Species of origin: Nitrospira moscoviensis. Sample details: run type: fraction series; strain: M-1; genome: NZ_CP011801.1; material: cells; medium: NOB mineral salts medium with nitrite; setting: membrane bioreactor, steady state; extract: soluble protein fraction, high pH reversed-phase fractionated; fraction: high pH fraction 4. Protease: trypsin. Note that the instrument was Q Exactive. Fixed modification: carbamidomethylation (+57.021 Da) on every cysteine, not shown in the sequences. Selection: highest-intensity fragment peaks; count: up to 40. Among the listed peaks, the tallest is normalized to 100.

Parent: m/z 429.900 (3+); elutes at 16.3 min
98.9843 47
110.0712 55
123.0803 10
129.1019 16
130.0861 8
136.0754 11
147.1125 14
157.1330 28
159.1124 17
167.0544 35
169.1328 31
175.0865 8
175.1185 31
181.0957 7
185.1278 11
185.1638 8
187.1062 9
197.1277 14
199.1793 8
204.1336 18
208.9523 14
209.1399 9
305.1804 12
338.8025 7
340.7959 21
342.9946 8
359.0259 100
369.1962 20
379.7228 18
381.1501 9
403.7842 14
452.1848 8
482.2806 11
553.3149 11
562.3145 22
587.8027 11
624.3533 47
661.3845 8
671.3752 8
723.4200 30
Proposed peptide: LANEHVAALGHR (confident, 99%)
Intensity explained: 35% | Bonds covered: 8 of 11 | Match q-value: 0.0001 | From protein: DUF2024 domain-containing protein (NITMOv2_1991, A0A0K2GBU1) | Observed mass: 1286.678 Da | Residues whose order the peaks leave open: N3-H5, G10-H11
What each peak is: 110.0712 = imm(H), 157.1330 = a2, 175.1185 = y1, 185.1278 = b2, 369.1962 = y3, 381.1501 = int. NEH, 452.1848 = int. ANEH, 482.2806 = y4, 553.3149 = y5, 587.8027 = y11²⁺, 624.3533 = y6, 723.4200 = y7